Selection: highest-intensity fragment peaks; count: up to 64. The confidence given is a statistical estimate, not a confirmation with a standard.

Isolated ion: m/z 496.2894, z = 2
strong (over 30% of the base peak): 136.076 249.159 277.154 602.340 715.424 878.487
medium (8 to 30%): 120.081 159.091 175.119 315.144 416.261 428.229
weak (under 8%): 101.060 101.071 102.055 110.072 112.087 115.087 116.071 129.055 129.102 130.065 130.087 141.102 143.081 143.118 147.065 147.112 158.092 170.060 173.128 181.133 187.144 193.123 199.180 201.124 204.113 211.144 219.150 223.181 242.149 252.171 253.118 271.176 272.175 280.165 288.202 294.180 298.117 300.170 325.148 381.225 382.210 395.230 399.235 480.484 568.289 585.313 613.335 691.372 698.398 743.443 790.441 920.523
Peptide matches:
- IYIWQLR: 99%
Modifications: none
Calculated monoisotopic mass: 990.5651 Da
Precursor error: -0.8 ppm
Backbone bonds with an ion: 6 of 6
Protein match: Cleavage and polyadenylation specificity factor subunit 1 (Cpsf160, Q9V726)
Residues whose order the peaks leave open: none
Explained peaks: 101.071 Q immonium, 112.087 R-NH3 immonium, 136.076 Y immonium, 158.092 y1-NH3, 159.091 W immonium, 175.119 y1, 242.149 int. QL, 249.159 a2, 271.176 y2-NH3, 272.175 int. IW-CO, 277.154 b2, 288.202 y2, 300.170 int. IW, 315.144 int. WQ, 399.235 y3-NH3, 416.261 y3, 428.229 int. IWQ, 585.313 y4-NH3, 602.340 y4, 698.398 y5-NH3, 715.424 y5, 878.487 y6

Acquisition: Source species: Drosophila melanogaster. Enzyme: trypsin. Setup: Q Exactive, HCD.